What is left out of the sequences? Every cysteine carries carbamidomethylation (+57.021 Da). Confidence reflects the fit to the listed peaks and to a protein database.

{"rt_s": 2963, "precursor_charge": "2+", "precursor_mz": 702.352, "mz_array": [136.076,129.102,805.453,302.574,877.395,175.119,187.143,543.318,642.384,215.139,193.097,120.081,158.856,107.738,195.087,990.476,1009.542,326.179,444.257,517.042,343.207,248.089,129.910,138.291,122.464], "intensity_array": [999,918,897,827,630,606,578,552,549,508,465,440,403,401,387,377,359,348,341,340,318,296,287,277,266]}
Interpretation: GYSSGFYVVTPAR
Assignment confidence: 99%
Monoisotopic mass: 1402.6881 Da | Bonds covered: 7 of 12 | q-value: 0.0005 | From protein: PH domain-containing protein (ASPBRDRAFT_114250, A0A1L9V1A6) | Protein positions: 347-359 | Measured neutral mass: 1402.689 Da | Order not fixed by the main ion series: G1-S4, G5-F6, P11-A12
Fragment assignments:
* 120.081 = F immonium
* 136.076 = Y immonium
* 175.119 = y1
* 193.097 = a2
* 326.179 = y3-NH3
* 343.207 = y3
* 444.257 = y4
* 543.318 = y5
* 642.384 = y6
* 805.453 = y7
* 1009.542 = y9

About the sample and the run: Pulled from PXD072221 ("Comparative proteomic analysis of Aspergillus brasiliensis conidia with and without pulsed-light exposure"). Origin (species): Aspergillus brasiliensis CBS 101740. Protein cleavage by trypsin. Mass spectrometer: Q Exactive HF.